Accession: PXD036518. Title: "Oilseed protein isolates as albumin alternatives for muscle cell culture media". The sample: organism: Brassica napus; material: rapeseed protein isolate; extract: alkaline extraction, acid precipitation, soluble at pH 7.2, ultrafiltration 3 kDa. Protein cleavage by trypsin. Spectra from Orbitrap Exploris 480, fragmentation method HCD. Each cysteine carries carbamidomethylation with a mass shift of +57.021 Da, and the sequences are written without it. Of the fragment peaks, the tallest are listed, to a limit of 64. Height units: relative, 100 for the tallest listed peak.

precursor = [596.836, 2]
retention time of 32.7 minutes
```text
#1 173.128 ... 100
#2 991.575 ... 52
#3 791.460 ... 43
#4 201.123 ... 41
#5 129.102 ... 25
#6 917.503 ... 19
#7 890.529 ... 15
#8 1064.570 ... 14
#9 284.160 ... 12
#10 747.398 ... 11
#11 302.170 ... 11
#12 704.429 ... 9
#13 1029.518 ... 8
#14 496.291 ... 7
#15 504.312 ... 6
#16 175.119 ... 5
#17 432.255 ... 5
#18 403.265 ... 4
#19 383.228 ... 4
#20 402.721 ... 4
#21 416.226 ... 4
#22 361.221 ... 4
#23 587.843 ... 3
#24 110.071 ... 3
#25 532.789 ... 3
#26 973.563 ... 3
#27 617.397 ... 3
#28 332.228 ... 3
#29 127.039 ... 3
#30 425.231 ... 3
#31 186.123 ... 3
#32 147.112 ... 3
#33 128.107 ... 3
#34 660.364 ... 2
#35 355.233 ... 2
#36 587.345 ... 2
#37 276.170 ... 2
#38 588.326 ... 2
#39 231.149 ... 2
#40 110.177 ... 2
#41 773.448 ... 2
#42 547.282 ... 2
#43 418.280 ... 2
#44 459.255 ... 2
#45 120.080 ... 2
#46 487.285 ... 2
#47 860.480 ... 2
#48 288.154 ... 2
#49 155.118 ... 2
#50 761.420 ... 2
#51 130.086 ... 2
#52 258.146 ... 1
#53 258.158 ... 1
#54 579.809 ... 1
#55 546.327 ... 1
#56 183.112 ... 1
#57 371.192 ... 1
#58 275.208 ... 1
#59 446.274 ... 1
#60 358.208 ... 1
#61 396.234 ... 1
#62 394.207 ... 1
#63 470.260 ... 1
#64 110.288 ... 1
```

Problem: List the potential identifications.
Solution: KFGISIDKER (0.99)

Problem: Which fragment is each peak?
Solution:
y1	175.119
y3	432.255
y4	547.282
y5	660.364
y6	747.398
y7	860.480
y8	917.503
y8++	459.255
y9	1064.570
y9++	532.789
b2	276.170
b4	446.274
b7	761.420
b2-H2O	258.158
a4	418.280
p-NH3++	588.326
immonium F	120.080
Another precursor seems to contribute: TVTVSSLTAGKK (2+, m/z 596.35): y1 147.112, b2 201.123, y2 275.208, b3 302.170, y3 332.228, y4 403.265, y5 504.312, y6 617.397, y7 704.429, y8 791.460, y9 890.529, y10 991.575